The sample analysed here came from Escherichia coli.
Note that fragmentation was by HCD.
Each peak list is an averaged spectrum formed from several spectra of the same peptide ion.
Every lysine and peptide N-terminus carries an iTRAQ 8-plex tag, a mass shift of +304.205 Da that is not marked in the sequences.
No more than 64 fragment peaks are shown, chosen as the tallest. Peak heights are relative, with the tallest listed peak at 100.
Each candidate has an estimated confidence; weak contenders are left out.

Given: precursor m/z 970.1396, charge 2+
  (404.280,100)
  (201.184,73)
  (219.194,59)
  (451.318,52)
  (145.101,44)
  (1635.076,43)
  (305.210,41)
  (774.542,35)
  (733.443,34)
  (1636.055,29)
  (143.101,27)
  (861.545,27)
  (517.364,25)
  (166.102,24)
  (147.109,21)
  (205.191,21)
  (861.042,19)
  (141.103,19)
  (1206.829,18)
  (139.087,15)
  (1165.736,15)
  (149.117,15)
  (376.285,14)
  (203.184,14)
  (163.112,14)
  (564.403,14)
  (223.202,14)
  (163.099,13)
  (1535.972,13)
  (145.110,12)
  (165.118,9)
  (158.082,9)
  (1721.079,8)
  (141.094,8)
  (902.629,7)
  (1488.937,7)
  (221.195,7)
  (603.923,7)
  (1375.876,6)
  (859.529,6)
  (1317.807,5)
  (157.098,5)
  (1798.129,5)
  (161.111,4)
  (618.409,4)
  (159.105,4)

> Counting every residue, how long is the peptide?
It has 9 residues.

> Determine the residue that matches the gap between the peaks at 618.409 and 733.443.
Taking the difference yields 115.034, in agreement with aspartate (D), residue mass 115.027.

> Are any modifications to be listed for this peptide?
No.

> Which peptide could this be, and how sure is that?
{"VITDKPIIK": 0.99}

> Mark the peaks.
whole tag 305.210; a1 376.285; b1 404.280; y1 451.318; b2 517.364; y2 564.403; y5^2+ 603.923; b3 618.409; b4 733.443; y4 774.542; b5 1165.736; y5 1206.829; b7 1375.876; b8 1488.937; y8 1535.972

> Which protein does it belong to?
Hydrogenase-1 small chain (hyaA, P69739), residues 182 to 190.

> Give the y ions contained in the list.
y1, y2, y4, y5 and y8.

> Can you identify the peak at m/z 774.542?
m/z: 774.542 | Ion: y4 | Description: the last 4 residues (PIIK), charge 1+